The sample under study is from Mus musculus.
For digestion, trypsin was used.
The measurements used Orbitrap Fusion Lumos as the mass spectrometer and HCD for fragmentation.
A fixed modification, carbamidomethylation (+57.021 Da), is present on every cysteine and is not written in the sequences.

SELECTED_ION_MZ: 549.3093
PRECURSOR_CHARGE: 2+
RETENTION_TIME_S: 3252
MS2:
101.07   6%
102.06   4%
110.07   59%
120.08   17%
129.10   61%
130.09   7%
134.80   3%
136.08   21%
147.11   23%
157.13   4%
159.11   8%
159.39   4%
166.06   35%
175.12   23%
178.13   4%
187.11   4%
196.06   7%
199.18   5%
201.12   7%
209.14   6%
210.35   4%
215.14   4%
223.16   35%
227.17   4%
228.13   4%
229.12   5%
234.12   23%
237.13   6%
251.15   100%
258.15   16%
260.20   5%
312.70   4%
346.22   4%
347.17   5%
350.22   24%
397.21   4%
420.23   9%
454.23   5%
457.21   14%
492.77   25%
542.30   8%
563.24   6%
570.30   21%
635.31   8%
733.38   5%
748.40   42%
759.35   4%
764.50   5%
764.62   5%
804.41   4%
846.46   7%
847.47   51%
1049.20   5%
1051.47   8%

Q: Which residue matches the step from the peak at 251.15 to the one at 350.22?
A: Observed 99.07, residue mass 99.07, matched to valine (V).

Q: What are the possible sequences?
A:
1. LHVLNTCLK (prob. 99%)

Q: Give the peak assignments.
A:
110.07 → Imm-H
129.10 → y1-H2O
130.09 → y1-NH3
147.11 → y1
209.14 → HV-CO internal
223.16 → a2
228.13 → LN internal
237.13 → HV internal
251.15 → b2
260.20 → y2
350.22 → b3
420.23 → y3
492.77 → y8^2+
635.31 → y5
748.40 → y6
847.47 → y7

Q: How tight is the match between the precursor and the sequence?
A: m/z calculated: 549.3104. Resulting error: -2.1 ppm.